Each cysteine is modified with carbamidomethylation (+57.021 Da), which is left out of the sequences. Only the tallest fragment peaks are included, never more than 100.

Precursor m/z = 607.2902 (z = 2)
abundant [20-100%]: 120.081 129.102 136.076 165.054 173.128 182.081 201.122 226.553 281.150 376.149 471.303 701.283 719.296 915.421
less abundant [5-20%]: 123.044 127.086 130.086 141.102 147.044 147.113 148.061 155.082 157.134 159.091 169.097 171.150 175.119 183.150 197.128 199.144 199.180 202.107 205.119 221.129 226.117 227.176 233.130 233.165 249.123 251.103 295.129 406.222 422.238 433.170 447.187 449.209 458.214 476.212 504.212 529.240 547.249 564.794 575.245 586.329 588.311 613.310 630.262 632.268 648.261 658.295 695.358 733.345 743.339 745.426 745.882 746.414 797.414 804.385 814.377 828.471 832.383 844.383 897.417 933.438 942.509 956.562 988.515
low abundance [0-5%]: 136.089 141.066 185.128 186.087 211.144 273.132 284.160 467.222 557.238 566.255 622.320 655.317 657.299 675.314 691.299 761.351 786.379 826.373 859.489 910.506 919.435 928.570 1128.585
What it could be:
1. APYDGAGSLTVY (99%)
Modifications: none
Formula: C55H80N12O19
Error: -0.3 ppm
Share of listed intensity explained: 37%
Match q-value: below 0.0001
Protein's organism: Fervidobacterium pennivorans
Neutral mass: 1212.566 Da
Termini: one end was not made by the enzyme
Assigned peaks: 182.081 is y1, 281.150 is y2, 169.097 is b2, 447.187 is b4, 504.212 is b5, 575.245 is b6, 632.268 is b7, 719.296 is b8, 832.383 is b9, 933.438 is b10, 557.238 is b6-H2O, 701.283 is b8-H2O, 814.377 is b9-H2O, 915.421 is b10-H2O, 141.102 is a2, 476.212 is a5, 547.249 is a6, 804.385 is a9, 186.087 is int(GAG), 376.149 is int(PYD), 433.170 is int(PYDG), 136.076 is imm. Y

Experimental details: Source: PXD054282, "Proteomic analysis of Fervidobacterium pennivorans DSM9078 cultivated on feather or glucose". The sample material stems from Fervidobacterium pennivorans DSM 9078. Experimental condition: strain: DSM 9078; genome: CP003260. Digestion protease: trypsin. Run on Orbitrap Exploris 480.